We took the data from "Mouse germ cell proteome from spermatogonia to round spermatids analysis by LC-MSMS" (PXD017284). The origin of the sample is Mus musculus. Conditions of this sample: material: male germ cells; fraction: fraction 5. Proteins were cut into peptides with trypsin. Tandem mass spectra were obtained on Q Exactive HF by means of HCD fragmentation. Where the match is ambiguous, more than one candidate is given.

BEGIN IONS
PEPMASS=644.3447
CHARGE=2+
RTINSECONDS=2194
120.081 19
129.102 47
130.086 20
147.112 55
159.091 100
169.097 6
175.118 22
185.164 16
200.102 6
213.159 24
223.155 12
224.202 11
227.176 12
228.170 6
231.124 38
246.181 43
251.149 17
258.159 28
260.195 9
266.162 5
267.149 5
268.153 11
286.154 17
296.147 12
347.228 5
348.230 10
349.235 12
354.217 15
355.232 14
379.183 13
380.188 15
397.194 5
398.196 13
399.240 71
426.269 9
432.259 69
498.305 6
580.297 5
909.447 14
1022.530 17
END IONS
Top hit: KHLEFMNQLK
ID confidence: firm, 99%
Mods: none
Theoretical neutral mass: 1286.6805 Da
Share of listed intensity explained: 23%
Bonds covered: 5 of 9
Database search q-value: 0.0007
Protein match: Kinesin light chain 1 (Klc1, O88447)
Residues: 146-155
Species: Mus musculus
Precursor neutral mass: 1286.675 Da
Order not shown by the fragments: E4-Q8
Fragment matches: [(120.081, "imm(F)"), (129.102, "y1-H2O"), (130.086, "y1-NH3"), (147.112, "y1"), (260.195, "y2"), (266.162, "b2"), (580.297, "y9(2+)"), (909.447, "y7"), (1022.530, "y8")]